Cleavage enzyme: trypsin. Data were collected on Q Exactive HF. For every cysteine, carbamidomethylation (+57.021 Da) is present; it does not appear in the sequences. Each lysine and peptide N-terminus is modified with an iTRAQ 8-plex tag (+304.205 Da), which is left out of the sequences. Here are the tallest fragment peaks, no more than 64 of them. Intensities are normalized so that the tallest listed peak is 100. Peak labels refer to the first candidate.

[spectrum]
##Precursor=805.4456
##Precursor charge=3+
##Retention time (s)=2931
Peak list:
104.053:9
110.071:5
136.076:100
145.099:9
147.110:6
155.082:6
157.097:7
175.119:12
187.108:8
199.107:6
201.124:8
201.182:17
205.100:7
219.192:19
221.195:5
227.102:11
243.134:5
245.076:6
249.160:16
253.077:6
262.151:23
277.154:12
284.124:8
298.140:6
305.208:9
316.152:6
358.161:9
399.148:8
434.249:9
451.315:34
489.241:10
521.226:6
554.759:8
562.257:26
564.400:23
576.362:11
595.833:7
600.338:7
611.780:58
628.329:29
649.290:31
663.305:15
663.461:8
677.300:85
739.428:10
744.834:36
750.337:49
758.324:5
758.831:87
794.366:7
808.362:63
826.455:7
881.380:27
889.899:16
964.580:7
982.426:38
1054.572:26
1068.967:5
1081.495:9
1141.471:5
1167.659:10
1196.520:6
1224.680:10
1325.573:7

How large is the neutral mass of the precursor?
Applying (m/z − 1.00728) × 3 yields 2413.315 Da.

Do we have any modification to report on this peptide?
No, nothing to report.

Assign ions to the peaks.
451.315 -> y1 +K | 564.400 -> y2 +I | 663.461 -> y3 +V | 964.580 -> y6 +GDE | 595.833 -> y8++ +PE | 576.362 -> b3 +TGL | 739.428 -> b4 +Y | 826.455 -> b5 +S | 1054.572 -> b7 +LD | 1167.659 -> b8 +L | 1224.680 -> b9 +G | 284.124 -> int(GPE) | 298.140 -> int(SLD-H2O) | 316.152 -> int(SLD) | 399.148 -> int(PEGD) | 136.076 -> immonium Y

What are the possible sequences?
TGLYSLDLGPEGDEVIK
Match confidence: 99%

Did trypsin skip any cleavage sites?
Count: 0.

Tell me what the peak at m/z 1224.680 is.
m/z 1224.680 represents b9, namely the first 9 residues (TGLYSLDLG), charge 1+.